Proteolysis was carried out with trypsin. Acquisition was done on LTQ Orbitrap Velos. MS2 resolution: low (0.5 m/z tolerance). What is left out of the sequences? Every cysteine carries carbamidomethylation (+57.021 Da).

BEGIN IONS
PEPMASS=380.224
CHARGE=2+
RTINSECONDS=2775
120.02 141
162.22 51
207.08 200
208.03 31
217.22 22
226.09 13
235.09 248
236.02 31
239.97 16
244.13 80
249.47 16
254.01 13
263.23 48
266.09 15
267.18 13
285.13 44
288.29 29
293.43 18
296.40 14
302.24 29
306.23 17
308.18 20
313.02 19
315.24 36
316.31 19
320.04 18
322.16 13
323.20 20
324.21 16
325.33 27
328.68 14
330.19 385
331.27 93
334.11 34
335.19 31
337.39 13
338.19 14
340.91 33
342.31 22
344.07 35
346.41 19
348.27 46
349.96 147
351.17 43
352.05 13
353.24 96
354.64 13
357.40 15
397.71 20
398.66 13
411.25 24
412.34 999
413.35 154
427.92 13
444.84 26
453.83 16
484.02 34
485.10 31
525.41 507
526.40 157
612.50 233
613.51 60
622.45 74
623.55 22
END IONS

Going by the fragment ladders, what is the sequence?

The precursor has m/z 380.224 and charge 2+, which gives a neutral mass of 758.433 Da.

y series from the C-terminal end, starting value H2O + H+ (19.018):
y2 244.13: +225.11 = maybe K/Q + P; order not shown
y3 315.24: +71.11 = A
y4 412.34: +97.10 = P
y5 525.41: +113.07 = L/I
y6 612.50: +87.09 = S
Last y -> MH+ (whole peptide): 146.94 = F

The b-ion series, read from the N-terminus, with a start of 1.007 (one proton):
b2 235.09: +234.08 = maybe A + Y, or F + S, or H + P, or M(+15.99) + S; order not shown
b3 348.27: +113.18 = L/I

What the steps support is FSLPA<gap 225.11>; they leave the rest open. L is written for L/I.

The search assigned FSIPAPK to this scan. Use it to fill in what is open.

PK weighs 225.148, for the gap of 225.11.
Its calculated mass is 758.433 Da, and the precursor gives 758.433.

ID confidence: 99%
Ions assigned: 207.08 -> a2; 217.22 -> b2-18; 235.09 -> b2; 244.13 -> y2; 263.23 -> y5^2; 315.24 -> y3; 330.19 -> b3-18; 348.27 -> b3; 412.34 -> y4; 413.35 -> y4 13C; 525.41 -> y5; 526.40 -> y5 13C; 612.50 -> y6